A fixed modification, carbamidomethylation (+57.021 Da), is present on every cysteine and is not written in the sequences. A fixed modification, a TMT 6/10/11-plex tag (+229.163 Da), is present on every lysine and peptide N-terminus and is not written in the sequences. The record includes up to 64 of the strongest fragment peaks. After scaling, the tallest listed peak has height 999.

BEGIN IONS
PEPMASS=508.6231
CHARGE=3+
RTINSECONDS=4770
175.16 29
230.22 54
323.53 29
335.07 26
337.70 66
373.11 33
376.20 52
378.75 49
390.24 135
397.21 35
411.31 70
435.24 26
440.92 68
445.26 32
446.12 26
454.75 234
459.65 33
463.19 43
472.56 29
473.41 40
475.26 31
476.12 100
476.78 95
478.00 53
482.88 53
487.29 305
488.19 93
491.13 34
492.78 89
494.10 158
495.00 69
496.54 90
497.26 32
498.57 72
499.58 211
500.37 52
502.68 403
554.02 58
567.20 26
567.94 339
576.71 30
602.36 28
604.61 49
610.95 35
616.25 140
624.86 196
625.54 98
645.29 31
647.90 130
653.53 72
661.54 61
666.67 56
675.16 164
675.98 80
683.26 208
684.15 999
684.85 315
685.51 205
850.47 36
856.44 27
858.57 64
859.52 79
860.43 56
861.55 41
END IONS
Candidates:
1. SKFSPENTR [0.99]
Formula: C61[13C]8H112N16[15N]2O20; Precursor error: -2.3 ppm; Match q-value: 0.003; Order not fixed by the main ion series: S1-K2, F3-S4, P5-E6
Explained peaks: {"502.68": "parent-H2O+++", "567.94": "b6++", "454.75": "b4++", "624.86": "b7++", "616.25": "y5", "390.24": "y3", "850.47": "y7", "175.16": "y1"}

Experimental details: The sample comes from Rattus norvegicus. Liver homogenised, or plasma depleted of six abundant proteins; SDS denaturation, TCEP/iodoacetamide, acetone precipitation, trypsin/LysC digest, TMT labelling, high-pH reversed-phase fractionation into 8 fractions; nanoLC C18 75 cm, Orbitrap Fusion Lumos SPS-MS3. The sample: strain: Han Wistar (RjHan:WI); time: 12 weeks on diet; diet: CDAA and CSAA animals mixed in one TMT plex. Digestion enzyme: trypsin. MS instrument: Orbitrap Fusion Lumos | fragmentation: CID. MS2 resolution: low (0.5 m/z tolerance).